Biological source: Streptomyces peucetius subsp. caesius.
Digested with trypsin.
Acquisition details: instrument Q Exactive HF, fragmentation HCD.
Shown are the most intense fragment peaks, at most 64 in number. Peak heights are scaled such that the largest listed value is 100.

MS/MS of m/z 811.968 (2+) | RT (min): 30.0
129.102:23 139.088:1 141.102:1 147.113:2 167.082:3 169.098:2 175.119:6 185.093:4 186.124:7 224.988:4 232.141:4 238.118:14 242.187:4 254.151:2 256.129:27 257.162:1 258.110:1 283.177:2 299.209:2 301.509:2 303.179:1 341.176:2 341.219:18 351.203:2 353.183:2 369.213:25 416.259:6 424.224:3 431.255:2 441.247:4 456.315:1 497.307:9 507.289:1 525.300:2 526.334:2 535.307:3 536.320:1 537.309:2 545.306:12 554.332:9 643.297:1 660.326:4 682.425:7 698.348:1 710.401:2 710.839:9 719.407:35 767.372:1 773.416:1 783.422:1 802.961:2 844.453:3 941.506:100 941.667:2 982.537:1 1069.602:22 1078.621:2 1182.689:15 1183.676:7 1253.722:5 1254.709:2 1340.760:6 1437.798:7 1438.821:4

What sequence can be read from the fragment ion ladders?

Precursor (2+) at m/z 811.968: neutral mass 1621.921 Da.

y ladder as read from the C-terminus, with water plus a proton (19.018) as the base:
y1 175.119: +156.101 = R
y 416.259: +241.140 = perhaps L/I + Q (order unknown)
y 545.306: +129.047 = E
y 660.326: +115.020 = D
y 773.416: +113.090 = L/I
y 844.453: +71.037 = A
y 941.506: +97.053 = P
y 1069.602: +128.096 = K
y 1182.689: +113.087 = L/I
y 1253.722: +71.033 = A
y 1340.760: +87.038 = S
y 1437.798: +97.038 = P
Interval from the last y ion to the full peptide (MH+): 185.13 = perhaps G + K (order unknown)

The b-ion series, read from the N-terminus, with a start of 1.007 (one proton):
b2 186.124: +185.117 = perhaps G + K (order unknown)
b3 283.177: +97.053 = P
b5 441.247: +158.070 = perhaps A + S, or G + T (order unknown)
b6 554.332: +113.085 = L/I
b7 682.425: +128.093 = K
b 1078.621: +396.196 = a stretch of undetermined residues

Putting the steps together: <gap 185.117>PSALKPALDE<gap 241.140>R. This is not a full sequence. L is written for L/I.

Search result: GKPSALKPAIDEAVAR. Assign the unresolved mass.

185.117 Da is GK, whose residues add up to 185.116.
241.140 Da is AVA, whose residues add up to 241.143.
The peptide's calculated mass is 1621.915 Da.

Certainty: 0.99
Fragment annotation: 175.12: y1, 416.26: y4, 545.31: y5, 660.33: y6, 773.42: y7, 844.45: y8, 941.51: y9, 1069.60: y10, 535.31: y10++, 1182.69: y11, 1253.72: y12, 1340.76: y13, 1437.80: y14, 719.41: y14++, 186.12: b2, 283.18: b3, 441.25: b5, 554.33: b6, 682.43: b7, 1078.62: b11, 710.40: y14-H2O++, 169.10: b2-NH3, 353.18: b4-NH3, 424.22: b5-NH3, 536.32: b6-H2O, 537.31: b6-NH3, 526.33: a6, 802.96: prec-H2O++, 167.08: internal PS-H2O, 185.09: internal PS, 238.12: internal PSA-H2O, 242.19: internal LK, 256.13: internal PSA, 369.21: internal PSAL, 497.31: internal PSALK